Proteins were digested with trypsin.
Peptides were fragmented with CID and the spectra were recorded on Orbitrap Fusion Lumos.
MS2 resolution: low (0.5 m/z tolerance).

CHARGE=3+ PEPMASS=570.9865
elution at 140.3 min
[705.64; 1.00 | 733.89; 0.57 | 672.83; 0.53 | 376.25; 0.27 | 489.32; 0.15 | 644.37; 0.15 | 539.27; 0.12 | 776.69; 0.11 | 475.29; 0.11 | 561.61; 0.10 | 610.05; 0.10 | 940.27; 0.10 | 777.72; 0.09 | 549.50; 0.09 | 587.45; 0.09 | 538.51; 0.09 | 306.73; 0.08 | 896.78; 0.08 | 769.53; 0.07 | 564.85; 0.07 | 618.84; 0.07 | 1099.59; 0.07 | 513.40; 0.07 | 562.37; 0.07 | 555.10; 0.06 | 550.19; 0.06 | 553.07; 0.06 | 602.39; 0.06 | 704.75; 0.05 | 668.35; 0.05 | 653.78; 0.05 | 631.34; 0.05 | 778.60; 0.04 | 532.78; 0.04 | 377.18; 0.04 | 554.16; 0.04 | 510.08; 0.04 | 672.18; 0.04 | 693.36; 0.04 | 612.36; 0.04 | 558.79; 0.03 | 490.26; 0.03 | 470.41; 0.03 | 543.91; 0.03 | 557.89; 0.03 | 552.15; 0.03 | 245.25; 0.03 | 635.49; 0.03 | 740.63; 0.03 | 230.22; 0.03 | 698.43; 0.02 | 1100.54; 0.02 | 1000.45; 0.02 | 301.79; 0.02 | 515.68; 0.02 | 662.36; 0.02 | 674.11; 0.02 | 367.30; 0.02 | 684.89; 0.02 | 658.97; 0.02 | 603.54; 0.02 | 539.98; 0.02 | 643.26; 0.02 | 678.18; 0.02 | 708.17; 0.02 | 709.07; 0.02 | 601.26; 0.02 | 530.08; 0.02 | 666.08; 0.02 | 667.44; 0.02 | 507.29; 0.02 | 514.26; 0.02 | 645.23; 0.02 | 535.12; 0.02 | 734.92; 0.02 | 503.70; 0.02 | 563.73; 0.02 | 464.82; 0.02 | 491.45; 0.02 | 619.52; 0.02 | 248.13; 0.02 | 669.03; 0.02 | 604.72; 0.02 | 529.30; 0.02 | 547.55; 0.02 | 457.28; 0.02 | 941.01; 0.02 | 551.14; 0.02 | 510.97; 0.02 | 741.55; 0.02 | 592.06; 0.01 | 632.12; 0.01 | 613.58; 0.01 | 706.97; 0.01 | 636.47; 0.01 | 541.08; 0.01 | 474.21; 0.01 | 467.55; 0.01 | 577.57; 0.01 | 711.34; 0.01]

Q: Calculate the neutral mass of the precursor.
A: It comes to 1709.938 Da, via (m/z − 1.00728) × 3.

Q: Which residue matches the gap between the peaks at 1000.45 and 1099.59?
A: Between the peaks lies a gap of 99.14, matching valine (V), for which the residue mass is 99.07.

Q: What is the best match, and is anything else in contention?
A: [+42.0106]-MEFSRPPLVHVK[+229.1629]
Match confidence: very high, 98%

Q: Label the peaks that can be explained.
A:
- y1+, 376.25
- y1+ 13C, 377.18
- y2+, 475.29
- b10-H2O++, 610.05
- y3+, 612.36
- b10++, 618.84
- y9++, 631.34
- b11++, 668.35
- y11++, 769.53
- b8+, 1000.45
- b9+, 1099.59
- b9+ 13C, 1100.54

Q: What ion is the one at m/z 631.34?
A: The identity of the m/z 631.34 peak is y9++: the last 9 residues (SRPPLVHVK), charge 2+.

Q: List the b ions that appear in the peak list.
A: b8, b9, b10 and b11.

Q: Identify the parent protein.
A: Sulfotransferase 1A1 (Sult1a1, P17988), residues 1 to 12.

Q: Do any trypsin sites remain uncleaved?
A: No site was missed.